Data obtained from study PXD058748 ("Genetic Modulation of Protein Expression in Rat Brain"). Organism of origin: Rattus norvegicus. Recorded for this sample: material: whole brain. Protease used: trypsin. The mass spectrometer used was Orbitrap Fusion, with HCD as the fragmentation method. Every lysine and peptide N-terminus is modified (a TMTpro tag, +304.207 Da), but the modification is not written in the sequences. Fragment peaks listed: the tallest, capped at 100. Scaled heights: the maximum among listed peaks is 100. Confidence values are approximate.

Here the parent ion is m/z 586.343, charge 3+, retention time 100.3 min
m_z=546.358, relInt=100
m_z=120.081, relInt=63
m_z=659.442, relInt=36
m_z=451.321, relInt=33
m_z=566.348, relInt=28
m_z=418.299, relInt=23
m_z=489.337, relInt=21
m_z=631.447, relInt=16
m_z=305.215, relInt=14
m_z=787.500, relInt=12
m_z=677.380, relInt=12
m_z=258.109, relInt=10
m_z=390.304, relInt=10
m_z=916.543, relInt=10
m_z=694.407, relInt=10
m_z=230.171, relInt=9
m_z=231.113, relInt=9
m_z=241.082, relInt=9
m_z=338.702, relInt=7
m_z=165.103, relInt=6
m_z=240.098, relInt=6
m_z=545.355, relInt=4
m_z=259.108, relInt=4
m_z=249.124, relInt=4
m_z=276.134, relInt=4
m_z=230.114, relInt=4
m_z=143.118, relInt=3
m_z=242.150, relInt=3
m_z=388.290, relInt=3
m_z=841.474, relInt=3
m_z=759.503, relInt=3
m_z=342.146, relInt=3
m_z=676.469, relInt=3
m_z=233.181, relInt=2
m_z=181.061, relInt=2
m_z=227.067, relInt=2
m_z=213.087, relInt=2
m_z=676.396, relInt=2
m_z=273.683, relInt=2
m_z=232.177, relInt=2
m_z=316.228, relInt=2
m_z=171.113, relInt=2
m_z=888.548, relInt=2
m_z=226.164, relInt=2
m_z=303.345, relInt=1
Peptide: LAGIQEFQDK (near certain)
PTMs: only the fixed ones
Calculated mass: 1756.0016 Da
Matched intensity: 86%
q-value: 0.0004
Precursor neutral mass: 1756.007 Da
Stretches of unproven order: none
Fragment matches:
546.358  b3
120.081  imm F
659.442  b4
451.321  y1
566.348  y2
418.299  b1
489.337  b2
631.447  a4
305.215  tag ion
787.500  b5
677.380  y3-NH3
258.109  int(QE)
390.304  a1
916.543  b6
694.407  y3
338.702  y3-H2O^2
240.098  int(QE-H2O)
276.134  int(FQ)
230.114  int(QE-CO)
143.118  int(GI-CO)
242.150  int(IQ)
841.474  y4
759.503  a5
676.396  y3-H2O
171.113  int(GI)
888.548  a6
226.164  y1^2